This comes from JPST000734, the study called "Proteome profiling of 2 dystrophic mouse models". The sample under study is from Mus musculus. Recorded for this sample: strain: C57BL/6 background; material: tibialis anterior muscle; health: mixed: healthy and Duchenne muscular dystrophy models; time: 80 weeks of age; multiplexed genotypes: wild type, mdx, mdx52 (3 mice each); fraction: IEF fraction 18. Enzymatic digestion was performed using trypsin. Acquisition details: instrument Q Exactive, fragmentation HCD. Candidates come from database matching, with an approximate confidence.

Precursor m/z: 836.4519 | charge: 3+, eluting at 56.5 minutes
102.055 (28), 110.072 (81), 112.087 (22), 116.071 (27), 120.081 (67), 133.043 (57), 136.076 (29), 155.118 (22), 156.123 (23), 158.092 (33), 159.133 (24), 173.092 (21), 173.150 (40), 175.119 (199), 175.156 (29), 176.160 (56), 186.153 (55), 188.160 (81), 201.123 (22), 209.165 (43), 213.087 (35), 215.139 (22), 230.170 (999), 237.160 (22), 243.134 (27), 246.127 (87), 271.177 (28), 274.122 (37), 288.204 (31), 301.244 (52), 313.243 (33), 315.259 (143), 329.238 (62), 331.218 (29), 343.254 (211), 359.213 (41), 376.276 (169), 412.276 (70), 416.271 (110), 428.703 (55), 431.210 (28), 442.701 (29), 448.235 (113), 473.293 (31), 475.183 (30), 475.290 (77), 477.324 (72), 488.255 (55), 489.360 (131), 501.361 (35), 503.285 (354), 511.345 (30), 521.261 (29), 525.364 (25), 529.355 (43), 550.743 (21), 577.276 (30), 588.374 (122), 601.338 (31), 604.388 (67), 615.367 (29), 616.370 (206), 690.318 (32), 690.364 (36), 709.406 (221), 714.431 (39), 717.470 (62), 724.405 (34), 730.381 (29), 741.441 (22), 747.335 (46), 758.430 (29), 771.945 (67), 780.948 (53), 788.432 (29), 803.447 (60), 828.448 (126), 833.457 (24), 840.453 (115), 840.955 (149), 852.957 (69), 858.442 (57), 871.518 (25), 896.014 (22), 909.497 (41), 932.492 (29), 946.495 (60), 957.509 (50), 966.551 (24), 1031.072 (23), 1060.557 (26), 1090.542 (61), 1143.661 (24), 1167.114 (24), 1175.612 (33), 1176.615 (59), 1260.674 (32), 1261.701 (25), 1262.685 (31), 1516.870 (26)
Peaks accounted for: y1 +R (175.119), y2 +I (288.204), y3 +C(+57.02) (448.235), y4 +E (577.276), y5 +L (690.364), y6 +L (803.447), y7 +E (932.492), y8 +Q (1060.557), y9++ +K(+229.16) (709.406), y11++ +FD (840.453), y13++ +PD (946.495), b1 +(+229.16)-L (343.254), b2 +C(+57.02) (503.285), b3 +L (616.370), b5 +PD (828.448), b7 +FD (1090.542), b8++ +K(+229.16) (724.405), b9++ +Q (788.432), b10++ +E (852.957), b11++ +L (909.497), b15++ (1167.114), y1-NH3 (158.092), y2-NH3 (271.177), y3-NH3 (431.210), b6-H2O (957.509), a1 (315.259), a2 (475.290), a3 (588.374), internal PDFD (475.183), internal K(+229.16)QE (615.367), E immonium (102.055), R-NH3 immonium (112.087), F immonium (120.081), C(cam) immonium (133.043), cleaved tag (230.170), y11++ M+1 (840.955)
Best hit: (+229.16)-LC(+57.02)LPDFDK(+229.16)QELLEC(+57.02)IR - confident, 99%
Error: +0.4 ppm; Bonds covered: 13 of 15; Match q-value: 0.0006; Neutral mass: 2506.334 Da; Order taken from the database: P4-D5, F6-D7